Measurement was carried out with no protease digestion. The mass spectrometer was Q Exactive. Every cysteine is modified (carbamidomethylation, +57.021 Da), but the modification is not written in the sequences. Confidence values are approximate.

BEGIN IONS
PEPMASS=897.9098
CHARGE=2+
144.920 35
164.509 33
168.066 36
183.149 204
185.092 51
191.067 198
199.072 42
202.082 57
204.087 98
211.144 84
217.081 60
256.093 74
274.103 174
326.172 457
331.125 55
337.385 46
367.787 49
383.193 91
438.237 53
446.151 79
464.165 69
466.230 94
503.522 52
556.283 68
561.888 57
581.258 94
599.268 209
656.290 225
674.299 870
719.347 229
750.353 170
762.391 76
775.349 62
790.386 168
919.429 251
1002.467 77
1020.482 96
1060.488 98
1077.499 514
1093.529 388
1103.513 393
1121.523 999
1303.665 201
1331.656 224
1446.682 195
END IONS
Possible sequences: {"SPSRQYAETTPLDGTDG": "99%"}
Explained intensity: 80%
Bonds covered: 10 of 16
Neutral mass: 1793.805 Da
Residues the ladder does not order: S1-P2, S3-Q5, P11-L12, G14-T15, D16-G17
Marked peaks:
183.149	int(PL-CO)
185.092	b2
191.067	y2
199.072	int(TD-H2O)
211.144	int(PL)
217.081	int(TD)
274.103	y3-H2O
326.172	int(PLD)
331.125	y4-H2O
383.193	int(PLDG)
446.151	y5-H2O
464.165	y5
556.283	b5
599.268	int(PLDGTD)
656.290	y7-H2O
674.299	y7
719.347	b6
762.391	a7
775.349	y8
790.386	b7
919.429	b8
1002.467	b9-H2O
1020.482	b9
1093.529	a10
1103.513	b10-H2O
1121.523	b10
1303.665	a12
1331.656	b12
1446.682	b13